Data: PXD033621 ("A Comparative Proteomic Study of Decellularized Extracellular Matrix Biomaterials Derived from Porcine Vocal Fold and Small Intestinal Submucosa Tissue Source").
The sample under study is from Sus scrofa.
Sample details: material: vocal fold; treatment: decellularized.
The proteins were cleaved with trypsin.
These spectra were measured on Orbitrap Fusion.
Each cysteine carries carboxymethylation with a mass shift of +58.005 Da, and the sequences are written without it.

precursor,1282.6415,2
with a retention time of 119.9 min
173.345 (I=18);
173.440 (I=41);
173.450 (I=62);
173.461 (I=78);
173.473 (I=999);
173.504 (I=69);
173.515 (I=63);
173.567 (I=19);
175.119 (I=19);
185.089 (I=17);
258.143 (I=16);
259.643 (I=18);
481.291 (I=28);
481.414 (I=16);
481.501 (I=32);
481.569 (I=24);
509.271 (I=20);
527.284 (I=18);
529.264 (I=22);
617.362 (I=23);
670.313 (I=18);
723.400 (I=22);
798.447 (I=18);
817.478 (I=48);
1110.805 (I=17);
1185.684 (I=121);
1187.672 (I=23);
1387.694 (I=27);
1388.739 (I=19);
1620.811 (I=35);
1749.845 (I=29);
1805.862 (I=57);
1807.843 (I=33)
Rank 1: TGVSTVTLGECASDPASISLTLLDR
Probability correct: 90%
Not ruled out: none found
Modified residues: only the fixed ones; Formula: C107H182N28O42S; Explained intensity: 15%; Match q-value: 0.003; Order taken from the database: T1-V3, S4-L8, G9-D14, P15-I18, S19-L20, T21-D24
Marked peaks: 175.119 [y1]; 617.362 [y5]; 817.478 [y7]; 1185.684 [y11]; 1805.862 [y17]; 258.143 [b3]; 527.284 [b6-H2O]